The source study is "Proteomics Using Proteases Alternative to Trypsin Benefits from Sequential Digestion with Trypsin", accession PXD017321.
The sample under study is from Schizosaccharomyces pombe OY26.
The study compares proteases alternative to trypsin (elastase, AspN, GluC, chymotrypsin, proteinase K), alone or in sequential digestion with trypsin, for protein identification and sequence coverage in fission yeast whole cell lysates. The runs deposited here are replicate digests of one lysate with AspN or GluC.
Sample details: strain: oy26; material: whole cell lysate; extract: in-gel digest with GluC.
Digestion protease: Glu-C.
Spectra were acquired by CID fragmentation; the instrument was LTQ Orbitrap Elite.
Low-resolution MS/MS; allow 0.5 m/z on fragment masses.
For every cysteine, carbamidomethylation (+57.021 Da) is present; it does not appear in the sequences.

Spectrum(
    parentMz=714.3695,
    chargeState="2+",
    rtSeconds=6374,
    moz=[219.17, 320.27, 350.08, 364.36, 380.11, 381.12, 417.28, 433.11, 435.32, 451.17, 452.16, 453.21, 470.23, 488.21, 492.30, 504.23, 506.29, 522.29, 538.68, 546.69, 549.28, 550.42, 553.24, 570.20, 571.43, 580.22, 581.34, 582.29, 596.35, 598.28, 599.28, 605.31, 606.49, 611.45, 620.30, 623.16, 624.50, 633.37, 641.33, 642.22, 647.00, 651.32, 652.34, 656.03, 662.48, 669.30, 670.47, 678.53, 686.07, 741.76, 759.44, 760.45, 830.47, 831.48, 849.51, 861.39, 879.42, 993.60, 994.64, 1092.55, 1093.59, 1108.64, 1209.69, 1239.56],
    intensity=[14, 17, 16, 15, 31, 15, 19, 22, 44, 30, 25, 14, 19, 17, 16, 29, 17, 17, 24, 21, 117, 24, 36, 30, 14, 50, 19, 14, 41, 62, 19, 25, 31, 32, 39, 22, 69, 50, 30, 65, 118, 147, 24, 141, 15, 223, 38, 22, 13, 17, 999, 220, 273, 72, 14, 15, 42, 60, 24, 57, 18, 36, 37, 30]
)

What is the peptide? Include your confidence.
1. AFTDYAPLGRFAV, high

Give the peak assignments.
ion	m/z
y4	492.30
y5	549.28
y7	759.44
y8	830.47
y9	993.60
y10	1108.64
y11	1209.69
y11^2	605.31
b2	219.17
b4	435.32
b5	598.28
b6	669.30
b8	879.42
b10	1092.55
b11	1239.56
b12^2	656.03
y11-H2O^2	596.35
b5-H2O	580.22
b6-H2O	651.32
b8-H2O	861.39
b12-H2O^2	647.00
a5	570.20
a6	641.33
y5 M+1	550.42
b5-H2O M+1	581.34
b5 M+1	599.28
b6-H2O M+1	652.34
b6 M+1	670.47
y7 M+1	760.45
y8 M+1	831.48
y9 M+1	994.64
b10 M+1	1093.59

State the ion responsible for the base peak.
The signal at m/z 759.44 is annotated y7: the last 7 residues (PLGRFAV), charge 1+.

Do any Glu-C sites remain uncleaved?
It has none.